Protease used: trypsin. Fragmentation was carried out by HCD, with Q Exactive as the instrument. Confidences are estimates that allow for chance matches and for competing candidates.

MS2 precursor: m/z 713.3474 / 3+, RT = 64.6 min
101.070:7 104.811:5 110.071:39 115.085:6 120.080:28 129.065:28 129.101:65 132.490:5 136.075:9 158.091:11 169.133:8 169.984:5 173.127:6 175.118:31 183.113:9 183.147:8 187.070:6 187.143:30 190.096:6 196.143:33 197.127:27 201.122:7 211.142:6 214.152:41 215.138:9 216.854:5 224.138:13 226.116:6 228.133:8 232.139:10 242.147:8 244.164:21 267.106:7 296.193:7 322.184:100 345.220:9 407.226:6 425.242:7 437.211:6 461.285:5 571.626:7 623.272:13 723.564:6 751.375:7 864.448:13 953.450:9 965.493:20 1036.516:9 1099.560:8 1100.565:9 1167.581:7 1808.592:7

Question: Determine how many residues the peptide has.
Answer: Residue count: 19.

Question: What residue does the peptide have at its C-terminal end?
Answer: R (arginine).

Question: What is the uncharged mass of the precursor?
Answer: It is 2137.020 Da, since (m/z − 1.00728) × 3 gives that value.

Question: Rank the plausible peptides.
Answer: QIVTLDDGEMATLKADDFR (secure)

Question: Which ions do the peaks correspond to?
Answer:
m/z 101.070: a1
m/z 120.080: immonium F
m/z 158.091: y1-17
m/z 173.127: internal VT-28
m/z 175.118: y1
m/z 183.113: internal VT-18
m/z 187.070: internal GE
m/z 187.143: internal TL-28
m/z 197.127: internal TL-18
m/z 201.122: internal VT
m/z 214.152: a2
m/z 215.138: internal TL
m/z 224.138: b2-18
m/z 242.147: b2
m/z 322.184: y2
m/z 425.242: b4-17
m/z 437.211: y3
m/z 623.272: y5
m/z 751.375: y6
m/z 864.448: y7
m/z 953.450: b9-18
m/z 965.493: y8
m/z 1036.516: y9
m/z 1167.581: y10

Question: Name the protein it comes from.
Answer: Glutamine--fructose-6-phosphate aminotransferase [isomerizing] (glmS, Q9L065), residues 203 to 221.

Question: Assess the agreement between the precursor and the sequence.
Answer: theoretical_mz=713.3527; error=-7.4 ppm.

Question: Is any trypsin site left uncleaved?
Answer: Total missed: 1 (after K14).